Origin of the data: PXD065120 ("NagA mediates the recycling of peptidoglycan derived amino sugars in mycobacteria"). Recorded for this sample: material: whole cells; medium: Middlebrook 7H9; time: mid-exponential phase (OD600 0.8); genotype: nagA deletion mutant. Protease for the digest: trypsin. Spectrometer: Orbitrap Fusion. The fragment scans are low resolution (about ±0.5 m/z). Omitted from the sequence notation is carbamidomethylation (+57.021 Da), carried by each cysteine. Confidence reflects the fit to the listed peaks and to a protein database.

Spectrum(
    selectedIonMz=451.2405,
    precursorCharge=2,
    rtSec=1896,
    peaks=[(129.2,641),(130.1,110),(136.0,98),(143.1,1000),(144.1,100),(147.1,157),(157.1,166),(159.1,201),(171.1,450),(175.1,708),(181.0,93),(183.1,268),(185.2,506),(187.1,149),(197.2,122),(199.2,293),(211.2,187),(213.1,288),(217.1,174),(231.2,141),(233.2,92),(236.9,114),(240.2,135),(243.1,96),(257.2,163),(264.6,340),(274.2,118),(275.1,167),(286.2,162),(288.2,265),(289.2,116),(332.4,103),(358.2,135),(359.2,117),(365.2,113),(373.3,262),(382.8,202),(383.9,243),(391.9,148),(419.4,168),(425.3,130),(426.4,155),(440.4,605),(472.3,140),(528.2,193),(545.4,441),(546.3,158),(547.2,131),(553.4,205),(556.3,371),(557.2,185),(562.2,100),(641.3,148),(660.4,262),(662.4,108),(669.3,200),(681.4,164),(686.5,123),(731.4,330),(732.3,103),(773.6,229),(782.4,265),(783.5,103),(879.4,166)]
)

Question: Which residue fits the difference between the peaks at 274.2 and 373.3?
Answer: The spacing comes out at 99.1. That corresponds to valine (V), residue mass 99.1.

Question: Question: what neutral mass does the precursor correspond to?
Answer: 900.466 Da [(m/z − 1.00728) × 2].

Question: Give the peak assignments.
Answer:
y1 +R	175.1
y2 +V	274.2
y3 +V	373.3
y5 +GD	545.4
y6 +D	660.4
y7 +A	731.4
b2 +GL	171.1
y1-18	157.1
y2-17	257.2
a2	143.1
y5 isotope	546.3
y7 isotope	732.3

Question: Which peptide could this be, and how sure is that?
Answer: GLADGDVVR
P(correct): 0.99